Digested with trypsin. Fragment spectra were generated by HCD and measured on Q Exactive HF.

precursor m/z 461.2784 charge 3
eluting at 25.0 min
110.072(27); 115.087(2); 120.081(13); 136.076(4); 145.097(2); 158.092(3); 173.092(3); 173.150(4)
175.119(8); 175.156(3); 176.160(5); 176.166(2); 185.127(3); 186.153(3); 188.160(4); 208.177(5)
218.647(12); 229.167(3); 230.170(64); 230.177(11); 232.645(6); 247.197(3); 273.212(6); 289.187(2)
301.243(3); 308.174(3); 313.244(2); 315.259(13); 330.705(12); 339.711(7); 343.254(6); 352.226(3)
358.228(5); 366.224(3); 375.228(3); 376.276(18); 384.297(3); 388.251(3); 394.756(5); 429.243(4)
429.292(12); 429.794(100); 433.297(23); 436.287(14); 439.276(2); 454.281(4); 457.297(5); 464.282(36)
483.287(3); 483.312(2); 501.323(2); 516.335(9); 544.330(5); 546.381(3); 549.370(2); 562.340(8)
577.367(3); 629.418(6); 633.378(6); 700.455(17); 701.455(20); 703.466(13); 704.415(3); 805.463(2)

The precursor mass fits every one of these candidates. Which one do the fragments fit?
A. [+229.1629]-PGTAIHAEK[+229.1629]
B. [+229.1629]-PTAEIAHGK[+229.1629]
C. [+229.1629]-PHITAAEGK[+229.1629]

Choice C, [+229.1629]-PHITAAEGK[+229.1629]. b and y ions with a match: 1 for A, 2 for B and 12 for C.

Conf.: 99%
Identified fragments: 376.276: y1 | 433.297: y2 | 562.340: y3 | 633.378: y4 | 704.415: y5 | 805.463: y6 | 464.282: b2 | 232.645: b2^2 | 577.367: b3 | 289.187: b3^2 | 339.711: b4^2 | 375.228: b5^2 | 544.330: y3-18 | 330.705: b4-18^2 | 366.224: b5-18^2 | 436.287: a2 | 549.370: a3 | 110.072: immonium H | 230.170: whole tag